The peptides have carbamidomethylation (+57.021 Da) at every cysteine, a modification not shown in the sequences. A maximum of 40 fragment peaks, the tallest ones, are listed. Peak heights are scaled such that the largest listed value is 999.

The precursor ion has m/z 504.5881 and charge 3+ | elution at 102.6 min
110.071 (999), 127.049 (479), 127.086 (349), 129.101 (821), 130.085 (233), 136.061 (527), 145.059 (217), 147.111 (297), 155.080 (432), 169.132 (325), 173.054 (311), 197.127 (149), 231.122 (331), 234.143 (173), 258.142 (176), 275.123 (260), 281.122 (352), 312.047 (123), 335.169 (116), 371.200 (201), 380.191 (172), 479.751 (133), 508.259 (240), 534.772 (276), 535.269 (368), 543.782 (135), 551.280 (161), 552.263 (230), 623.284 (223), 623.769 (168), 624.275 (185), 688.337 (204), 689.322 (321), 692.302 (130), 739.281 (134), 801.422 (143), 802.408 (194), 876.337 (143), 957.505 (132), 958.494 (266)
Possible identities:
* GDGPVQGVIHFEQ[+0.9840]K - 0.85
Modified residues: deamidation on Q13 | Formula: C67H102N18O22 | Calculated mass: 1510.7416 Da | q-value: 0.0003 | Precursor neutral mass: 1510.742 Da | Residues the ladder does not order: G1-D2, G3-V5, G7-V8, F11-Q13
Ions assigned: 147.111 y1, 552.263 y4, 689.322 y5, 802.408 y6, 958.494 y8, 479.751 y8^2, 543.782 y9^2, 173.054 b2, 129.101 y1-H2O, 130.085 y1-NH3, 258.142 y2-H2O, 534.772 y9-H2O^2, 535.269 y9-NH3^2, 145.059 a2, 110.071 H immonium

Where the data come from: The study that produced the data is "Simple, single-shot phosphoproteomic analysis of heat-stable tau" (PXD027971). The study covers Macaca mulatta and Rattus norvegicus. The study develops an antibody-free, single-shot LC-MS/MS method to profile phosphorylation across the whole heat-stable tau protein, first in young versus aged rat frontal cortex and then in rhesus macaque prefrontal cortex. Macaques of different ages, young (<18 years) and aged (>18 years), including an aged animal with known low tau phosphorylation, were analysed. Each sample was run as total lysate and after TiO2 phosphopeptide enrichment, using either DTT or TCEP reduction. The proteins were cleaved with trypsin. The experiment used Q Exactive as its mass spectrometer.